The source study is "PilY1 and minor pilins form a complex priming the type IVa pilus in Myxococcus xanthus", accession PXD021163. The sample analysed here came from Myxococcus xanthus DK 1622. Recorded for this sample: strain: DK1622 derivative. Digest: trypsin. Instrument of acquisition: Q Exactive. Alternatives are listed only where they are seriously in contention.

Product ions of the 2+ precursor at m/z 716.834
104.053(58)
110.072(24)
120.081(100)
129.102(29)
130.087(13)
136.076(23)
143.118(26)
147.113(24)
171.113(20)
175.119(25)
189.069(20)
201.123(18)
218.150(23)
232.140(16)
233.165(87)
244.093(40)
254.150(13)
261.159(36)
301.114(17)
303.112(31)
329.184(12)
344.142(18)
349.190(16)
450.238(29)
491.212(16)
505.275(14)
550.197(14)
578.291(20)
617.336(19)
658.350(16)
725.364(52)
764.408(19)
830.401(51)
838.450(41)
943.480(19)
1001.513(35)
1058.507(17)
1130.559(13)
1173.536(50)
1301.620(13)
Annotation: 147.113 -> y1, 218.150 -> y2, 349.190 -> y3, 450.238 -> y4, 578.291 -> y5, 725.364 -> y6, 838.450 -> y7, 1001.513 -> y8, 1130.559 -> y9, 1301.620 -> y11, 189.069 -> b2, 303.112 -> b3, 129.102 -> y1-H2O, 130.087 -> y1-NH3, 201.123 -> y2-NH3, 244.093 -> int NE, 301.114 -> int GNE, 104.053 -> immonium M, 120.081 -> immonium F, 136.076 -> immonium Y
Leading candidate: MGNEYLFQTMAK (confidence 0.99)
Calculated monoisotopic mass: 1431.6527 Da
Intensity explained: 54%
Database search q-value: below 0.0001
Organism: Myxococcus xanthus
Observed mass: 1431.653 Da
Residues the ladder does not order: none
Probably co-isolated: FLDDLDGPESIGR/2 at m/z 717.35, with 175.119 -> y1, 232.140 -> y2, 261.159 -> b2, 491.212 -> b4, 658.350 -> y6, 830.401 -> y8, 943.480 -> y9, 1058.507 -> y10, 1173.536 -> y11